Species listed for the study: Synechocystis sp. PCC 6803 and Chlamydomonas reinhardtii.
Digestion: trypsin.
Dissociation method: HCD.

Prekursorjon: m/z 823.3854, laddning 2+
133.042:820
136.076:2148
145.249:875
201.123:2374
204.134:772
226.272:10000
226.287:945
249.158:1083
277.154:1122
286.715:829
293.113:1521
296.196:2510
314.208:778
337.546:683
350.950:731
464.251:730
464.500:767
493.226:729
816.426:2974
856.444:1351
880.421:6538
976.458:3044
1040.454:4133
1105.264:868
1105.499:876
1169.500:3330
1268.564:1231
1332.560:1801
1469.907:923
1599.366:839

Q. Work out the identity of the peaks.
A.
y2 +GK	204.134
y4 +M[Oxidation]L	464.251
y8	880.421
y9 +C[Carbamidomethyl]	1040.454
y10 +E	1169.500
y11 +Y	1332.560
b2 +IS	201.123
b3 +I	314.208
y8-CH4SO	816.426
y9-CH4SO	976.458
y10-CH4SO	1105.499
y11-CH4SO	1268.564
b3-H2O	296.196
int IY-CO	249.158
int IY	277.154
int YE	293.113
int SIYE	493.226
C(cam) immonium	133.042
Y immonium	136.076

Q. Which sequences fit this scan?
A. ISIYEC[Carbamidomethyl]PSMTM[Oxidation]LGK - 85% or ISIYEC[Carbamidomethyl]PSM[Oxidation]TMLGK - 10%

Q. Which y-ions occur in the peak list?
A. y2, y4, y8, y9, y10 and y11.

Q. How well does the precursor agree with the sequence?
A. The theoretical m/z is 823.3853, which gives an error of +0.1 ppm.